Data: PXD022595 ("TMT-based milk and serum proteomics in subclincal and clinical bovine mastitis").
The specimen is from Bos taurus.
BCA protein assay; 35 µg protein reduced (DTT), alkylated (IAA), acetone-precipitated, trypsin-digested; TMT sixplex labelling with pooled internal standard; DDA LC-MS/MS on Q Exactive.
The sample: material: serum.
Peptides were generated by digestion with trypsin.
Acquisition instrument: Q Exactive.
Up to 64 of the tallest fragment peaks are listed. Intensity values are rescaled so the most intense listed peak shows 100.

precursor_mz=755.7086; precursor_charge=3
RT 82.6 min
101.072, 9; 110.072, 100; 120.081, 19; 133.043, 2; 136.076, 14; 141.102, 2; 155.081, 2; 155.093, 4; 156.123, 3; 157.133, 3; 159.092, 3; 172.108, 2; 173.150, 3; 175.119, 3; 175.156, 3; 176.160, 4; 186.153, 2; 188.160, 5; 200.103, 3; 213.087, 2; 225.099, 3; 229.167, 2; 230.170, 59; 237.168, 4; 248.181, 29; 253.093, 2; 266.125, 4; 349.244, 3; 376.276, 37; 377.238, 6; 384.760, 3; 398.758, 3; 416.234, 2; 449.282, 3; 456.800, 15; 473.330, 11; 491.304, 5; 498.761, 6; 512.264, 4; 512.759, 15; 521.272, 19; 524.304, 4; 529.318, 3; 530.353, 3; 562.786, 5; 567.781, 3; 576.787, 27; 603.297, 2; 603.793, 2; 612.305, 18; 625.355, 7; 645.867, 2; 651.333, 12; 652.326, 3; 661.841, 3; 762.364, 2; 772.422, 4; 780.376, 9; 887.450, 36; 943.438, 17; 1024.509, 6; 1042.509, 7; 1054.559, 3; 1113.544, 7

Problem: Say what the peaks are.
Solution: 101.072 imm Q, 110.072 imm H, 120.081 imm F, 133.043 imm C(cam), 136.076 imm Y, 172.108 int. QA-CO, 200.103 int. QA, 225.099 int. DH-CO, 230.170 whole tag, 253.093 int. DH, 266.125 int. HQ, 349.244 a1, 376.276 y1, 377.238 b1, 491.304 y2, 512.759 b6++, 524.304 b2, 567.781 b7-H2O++, 576.787 b7++, 603.297 b8-H2O++, 603.793 b8-NH3++, 612.305 b8++, 625.355 b3, 651.333 y3, 661.841 b9++, 762.364 y4-H2O, 772.422 b4, 780.376 y4, 887.450 b5, 943.438 y5, 1024.509 b6, 1042.509 y6, 1113.544 y7

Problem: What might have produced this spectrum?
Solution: [TMT6plex]-FFTFDHQAVYEC[Carbamidomethyl]DK[TMT6plex] (0.99)

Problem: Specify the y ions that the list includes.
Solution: y1, y2, y3, y4, y5, y6 and y7.

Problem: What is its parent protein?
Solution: C4b-binding protein alpha chain (C4BPA, Q28065), residues 446 to 459.

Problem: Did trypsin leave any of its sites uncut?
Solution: Zero.

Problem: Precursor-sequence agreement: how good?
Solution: Error in ppm: +2.7 (calculated m/z 755.7065).